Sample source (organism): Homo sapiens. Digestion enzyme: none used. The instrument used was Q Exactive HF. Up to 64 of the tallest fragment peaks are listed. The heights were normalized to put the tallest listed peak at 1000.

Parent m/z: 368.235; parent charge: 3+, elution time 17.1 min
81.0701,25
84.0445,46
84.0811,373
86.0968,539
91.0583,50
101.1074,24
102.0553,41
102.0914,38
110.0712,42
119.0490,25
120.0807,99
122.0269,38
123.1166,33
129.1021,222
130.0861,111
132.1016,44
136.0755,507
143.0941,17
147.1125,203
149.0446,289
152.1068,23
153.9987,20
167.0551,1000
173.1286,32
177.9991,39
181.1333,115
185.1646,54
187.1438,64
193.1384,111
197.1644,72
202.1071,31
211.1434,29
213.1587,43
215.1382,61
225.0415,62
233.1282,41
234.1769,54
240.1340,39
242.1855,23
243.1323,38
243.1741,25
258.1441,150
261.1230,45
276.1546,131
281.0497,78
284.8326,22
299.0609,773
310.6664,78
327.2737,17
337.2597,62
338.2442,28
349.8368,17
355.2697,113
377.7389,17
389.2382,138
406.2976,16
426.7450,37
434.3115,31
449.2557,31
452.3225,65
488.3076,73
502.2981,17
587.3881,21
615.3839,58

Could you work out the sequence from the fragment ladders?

Neutral mass 1101.683 Da (precursor m/z 368.235, 3+).

y series (read from the C-terminus; start 19.018, water plus a proton):
y1 147.1125: +128.0947 = K
y2 276.1546: +129.0421 = E
y3 389.2382: +113.0836 = L/I
y4 488.3076: +99.0694 = V
From the last y ion up to MH+: 614.38 = residues left unassigned

With a proton (1.007) as the starting point, the b ladder from the N-terminus reads:
b2 242.1855: +241.1782 = a gap (could be K + L/I, in either order)
b3 355.2697: +113.0842 = L/I
b4 452.3225: +97.0528 = P
b5 615.3839: +163.0614 = Y

Result: (241.1782 Da)LPYVLEK, incomplete where a mass is shown. Any L could be I.

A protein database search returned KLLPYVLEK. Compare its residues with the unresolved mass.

KL weighs 241.179, for the gap of 241.1782.
The peptide's calculated mass is 1101.680 Da.

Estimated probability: 99%
What each peak is: immonium E-H2O (84.0445), immonium K-NH3 (84.0811), immonium L/I (86.0968), a1 (101.1074), immonium E (102.0553), y1-H2O (129.1021), y1-NH3 (130.0861), immonium Y (136.0755), y1 (147.1125), b2 (242.1855), y2-H2O (258.1441), y2 (276.1546), a3 (327.2737), b3-H2O (337.2597), b3-NH3 (338.2442), b3 (355.2697), y3 (389.2382), b4-H2O (434.3115), b4 (452.3225), y4 (488.3076), a5 (587.3881), b5 (615.3839)